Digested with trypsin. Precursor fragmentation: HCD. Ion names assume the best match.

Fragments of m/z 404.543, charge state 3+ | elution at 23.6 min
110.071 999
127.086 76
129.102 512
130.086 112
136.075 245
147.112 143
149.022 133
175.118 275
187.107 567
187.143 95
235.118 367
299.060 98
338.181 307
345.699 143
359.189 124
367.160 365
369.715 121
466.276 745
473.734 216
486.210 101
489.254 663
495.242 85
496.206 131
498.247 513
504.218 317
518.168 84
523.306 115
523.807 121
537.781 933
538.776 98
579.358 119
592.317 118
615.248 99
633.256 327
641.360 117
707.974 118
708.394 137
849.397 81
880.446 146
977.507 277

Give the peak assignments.
147.112 (y1 +K); 466.276 (y3 +YR); 579.358 (y4 +I); 708.394 (y5 +E); 880.446 (y7 +GD); 977.507 (y8 +P); 489.254 (y8++); 537.781 (y9++ +P); 235.118 (b2 +HP); 504.218 (b5 +PGD); 633.256 (b6 +E); 129.102 (y1-H2O); 130.086 (y1-NH3); 345.699 (y5-H2O++); 486.210 (b5-H2O); 615.248 (b6-H2O); 367.160 (internal PPGD); 110.071 (H immonium); 136.075 (Y immonium)

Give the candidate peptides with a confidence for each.
HPPGDEIYRK (85%); else HPPGN[+0.9840]EIYRK (5%)

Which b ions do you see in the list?
b2, b5 and b6.

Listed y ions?
y1, y3, y4, y5, y7, y8 and y9.